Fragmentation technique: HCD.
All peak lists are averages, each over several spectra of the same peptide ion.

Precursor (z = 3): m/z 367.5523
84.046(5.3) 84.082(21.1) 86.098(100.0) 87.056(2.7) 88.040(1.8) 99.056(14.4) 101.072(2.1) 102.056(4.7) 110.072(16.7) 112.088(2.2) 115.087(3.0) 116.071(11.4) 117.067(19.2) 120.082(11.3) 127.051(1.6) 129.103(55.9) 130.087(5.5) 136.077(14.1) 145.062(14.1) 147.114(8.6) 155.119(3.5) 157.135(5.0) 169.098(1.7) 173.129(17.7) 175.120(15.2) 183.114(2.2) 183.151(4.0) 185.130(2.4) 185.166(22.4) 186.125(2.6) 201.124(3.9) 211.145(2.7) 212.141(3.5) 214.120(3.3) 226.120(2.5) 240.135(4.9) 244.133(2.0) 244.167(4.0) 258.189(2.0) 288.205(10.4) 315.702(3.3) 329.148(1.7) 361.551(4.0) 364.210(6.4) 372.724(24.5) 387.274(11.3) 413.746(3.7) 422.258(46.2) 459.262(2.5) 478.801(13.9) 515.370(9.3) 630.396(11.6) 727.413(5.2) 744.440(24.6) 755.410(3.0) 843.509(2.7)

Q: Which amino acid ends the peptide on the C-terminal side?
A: Arginine (R).

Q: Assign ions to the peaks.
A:
ion	m/z
y1	175.120
y2	288.205
y3	387.274
y4	515.370
y4^2+	258.189
y5	630.396
y5^2+	315.702
y6	744.440
y6^2+	372.724
y7	843.509
y7^2+	422.258
y8^2+	478.801
b2	145.062
y6-17	727.413
y6-17^2+	364.210
y7-17^2+	413.746
b2-18	127.051
b3-18	240.135
a2	117.067
precursor-18^3+	361.551
internal SL-28	173.129
internal SL-18	183.114
internal VN-28	186.125
internal SL	201.124
internal VN	214.120
internal DK	244.133
internal VND	329.148
K-17 immonium	84.082
L/I immonium	86.098
N immonium	87.056
D immonium	88.040
R-17 immonium	112.088

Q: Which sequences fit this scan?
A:
#1 GSLVNDKVLR [secure, 99%]